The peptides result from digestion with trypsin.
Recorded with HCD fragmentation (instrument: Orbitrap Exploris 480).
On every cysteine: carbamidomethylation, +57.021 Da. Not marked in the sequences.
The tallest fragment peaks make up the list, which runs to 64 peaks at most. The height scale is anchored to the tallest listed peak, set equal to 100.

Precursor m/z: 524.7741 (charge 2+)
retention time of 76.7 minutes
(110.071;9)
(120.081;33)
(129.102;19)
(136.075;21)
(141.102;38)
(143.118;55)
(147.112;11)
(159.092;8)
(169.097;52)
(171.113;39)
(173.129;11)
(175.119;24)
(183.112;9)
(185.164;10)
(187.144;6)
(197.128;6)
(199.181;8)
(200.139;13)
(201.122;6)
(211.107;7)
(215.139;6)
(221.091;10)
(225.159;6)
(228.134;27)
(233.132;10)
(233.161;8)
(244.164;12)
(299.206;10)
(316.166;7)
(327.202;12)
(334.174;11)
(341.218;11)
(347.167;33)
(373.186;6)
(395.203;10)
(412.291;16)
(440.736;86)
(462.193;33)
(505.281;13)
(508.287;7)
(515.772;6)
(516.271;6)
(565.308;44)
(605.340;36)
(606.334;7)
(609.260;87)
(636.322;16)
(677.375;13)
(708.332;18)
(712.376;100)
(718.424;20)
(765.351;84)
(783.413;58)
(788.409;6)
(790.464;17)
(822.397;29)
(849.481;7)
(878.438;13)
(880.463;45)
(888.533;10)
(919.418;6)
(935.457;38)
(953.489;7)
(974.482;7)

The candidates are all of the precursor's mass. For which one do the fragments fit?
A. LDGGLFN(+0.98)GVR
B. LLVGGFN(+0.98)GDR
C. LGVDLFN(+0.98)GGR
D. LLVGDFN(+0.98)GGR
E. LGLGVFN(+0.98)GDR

Answer: E
Looking at matched b and y ions, we get 2 for A, 5 for B, 4 for C, 2 for D and 10 for E.

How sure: very strong
Fragment annotation: 609.26 = y5+, 765.35 = y7+, 143.12 = a2+, 171.11 = b2+, 935.46 = y9+, 347.17 = y3+, 120.08 = imm F, 462.19 = y4+, 228.13 = internal GLG, 175.12 = y1+, 708.33 = y6+, 878.44 = y8+, 327.20 = internal GLGV, 341.22 = b4+, 516.27 = parent-H2O++ 13C, 515.77 = parent-H2O++